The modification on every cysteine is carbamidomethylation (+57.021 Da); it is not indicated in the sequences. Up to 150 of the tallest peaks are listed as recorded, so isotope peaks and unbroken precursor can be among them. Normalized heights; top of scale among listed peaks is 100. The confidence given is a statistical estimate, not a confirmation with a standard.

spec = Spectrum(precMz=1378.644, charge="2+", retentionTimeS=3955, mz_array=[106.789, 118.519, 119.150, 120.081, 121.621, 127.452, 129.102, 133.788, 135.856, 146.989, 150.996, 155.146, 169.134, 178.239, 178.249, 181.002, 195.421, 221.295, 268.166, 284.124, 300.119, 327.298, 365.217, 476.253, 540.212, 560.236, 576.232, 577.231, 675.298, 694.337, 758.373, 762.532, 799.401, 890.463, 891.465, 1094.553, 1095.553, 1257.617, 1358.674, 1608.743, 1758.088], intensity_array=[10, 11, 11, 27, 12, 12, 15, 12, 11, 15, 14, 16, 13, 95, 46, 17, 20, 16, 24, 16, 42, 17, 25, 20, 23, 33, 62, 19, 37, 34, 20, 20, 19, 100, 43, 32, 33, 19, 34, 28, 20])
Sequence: (ac)-EAGFEVVGM(ox)VASYTYGFPVAEEAFK
How sure: toss-up
Peak assignments: 120.081 -> imm F | 129.102 -> y1-H2O | 268.166 -> internal-PVA | 300.119 -> b3 | 365.217 -> y3 | 476.253 -> y4-H2O | 576.232 -> b5 | 577.231 -> b5 isotope | 675.298 -> b6 | 694.337 -> y6 | 890.463 -> y8 | 891.465 -> y8 isotope | 1094.553 -> y10 | 1095.553 -> y10 isotope | 1257.617 -> y11 | 1358.674 -> y12

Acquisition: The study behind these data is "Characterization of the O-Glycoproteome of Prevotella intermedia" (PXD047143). The sample material stems from Prevotella intermedia ATCC 25611 = DSM 20706. Cleaved with trypsin. For these measurements the instrument was Orbitrap Fusion Lumos and fragmentation was done by HCD.